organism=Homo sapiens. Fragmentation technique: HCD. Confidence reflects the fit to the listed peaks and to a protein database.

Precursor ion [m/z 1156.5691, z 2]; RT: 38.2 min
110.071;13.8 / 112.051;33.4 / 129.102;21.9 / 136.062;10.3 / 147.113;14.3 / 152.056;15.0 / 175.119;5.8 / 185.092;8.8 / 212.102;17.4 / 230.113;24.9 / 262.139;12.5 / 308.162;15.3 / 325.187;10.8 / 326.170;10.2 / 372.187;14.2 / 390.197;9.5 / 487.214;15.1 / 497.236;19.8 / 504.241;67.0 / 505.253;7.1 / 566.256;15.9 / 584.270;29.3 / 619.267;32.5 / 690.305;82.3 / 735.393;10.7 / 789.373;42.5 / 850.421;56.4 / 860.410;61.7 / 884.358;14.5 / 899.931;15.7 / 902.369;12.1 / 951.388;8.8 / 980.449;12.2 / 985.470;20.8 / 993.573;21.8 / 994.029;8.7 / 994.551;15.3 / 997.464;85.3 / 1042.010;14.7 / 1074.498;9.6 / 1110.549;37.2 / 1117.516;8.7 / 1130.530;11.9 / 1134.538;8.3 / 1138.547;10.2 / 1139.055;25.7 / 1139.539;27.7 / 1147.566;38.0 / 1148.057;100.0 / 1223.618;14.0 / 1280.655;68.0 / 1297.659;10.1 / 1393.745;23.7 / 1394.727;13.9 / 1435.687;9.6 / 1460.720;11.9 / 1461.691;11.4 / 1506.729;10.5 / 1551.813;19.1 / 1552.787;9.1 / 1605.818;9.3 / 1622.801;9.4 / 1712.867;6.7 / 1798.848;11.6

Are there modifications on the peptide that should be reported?
Yes (carbamidomethylation on C7 and deamidation on N18).

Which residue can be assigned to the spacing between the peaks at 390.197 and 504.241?
The step is 114.044; asparagine (N) has residue mass 114.043 and matches it.

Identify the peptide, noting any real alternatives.
QTIGNSC(+57.02)GTIGLIHAVAN(+0.98)NQDK
Probability correct: 98%

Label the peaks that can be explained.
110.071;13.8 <H immonium> / 112.051;33.4 <none> / 129.102;21.9 <y1-H2O> / 136.062;10.3 <none> / 147.113;14.3 <y1> / 152.056;15.0 <none> / 175.119;5.8 <none> / 185.092;8.8 <none> / 212.102;17.4 <b2-H2O> / 230.113;24.9 <b2> / 262.139;12.5 <y2> / 308.162;15.3 <none> / 325.187;10.8 <b3-H2O> / 326.170;10.2 <b3-NH3> / 372.187;14.2 <y3-H2O> / 390.197;9.5 <y3> / 487.214;15.1 <y4-NH3> / 497.236;19.8 <b5-NH3> / 504.241;67.0 <y4> / 505.253;7.1 <none> / 566.256;15.9 <none> / 584.270;29.3 <b6-NH3> / 619.267;32.5 <y5> / 690.305;82.3 <y6> / 735.393;10.7 <none> / 789.373;42.5 <y7> / 850.421;56.4 <none> / 860.410;61.7 <y8> / 884.358;14.5 <none> / 899.931;15.7 <y17²⁺> / 902.369;12.1 <b9-NH3> / 951.388;8.8 <none> / 980.449;12.2 <y9-NH3> / 985.470;20.8 <y19²⁺> / 993.573;21.8 <none> / 994.029;8.7 <none> / 994.551;15.3 <none> / 997.464;85.3 <y9> / 1042.010;14.7 <y20²⁺> / 1074.498;9.6 <b21-H2O²⁺> / 1110.549;37.2 <y10> / 1117.516;8.7 <none> / 1130.530;11.9 <none> / 1134.538;8.3 <none> / 1138.547;10.2 <none> / 1139.055;25.7 <none> / 1139.539;27.7 <none> / 1147.566;38.0 <parent-H2O²⁺> / 1148.057;100.0 <parent-NH3²⁺> / 1223.618;14.0 <none> / 1280.655;68.0 <y12> / 1297.659;10.1 <b13-H2O> / 1393.745;23.7 <y13> / 1394.727;13.9 <none> / 1435.687;9.6 <b14-NH3> / 1460.720;11.9 <none> / 1461.691;11.4 <none> / 1506.729;10.5 <b15-NH3> / 1551.813;19.1 <y15> / 1552.787;9.1 <none> / 1605.818;9.3 <b16-NH3> / 1622.801;9.4 <none> / 1712.867;6.7 <none> / 1798.848;11.6 <none>

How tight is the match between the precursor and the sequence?
Theory gives m/z 1156.5686; the error is then +0.4 ppm.

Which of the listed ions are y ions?
y1, y2, y3, y4, y5, y6, y7, y8, y9, y10, y12, y13, y15, y17, y19 and y20.

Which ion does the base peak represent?
Ion parent-NH3²⁺ is the peak at m/z 1148.057: the whole peptide after loss of ammonia.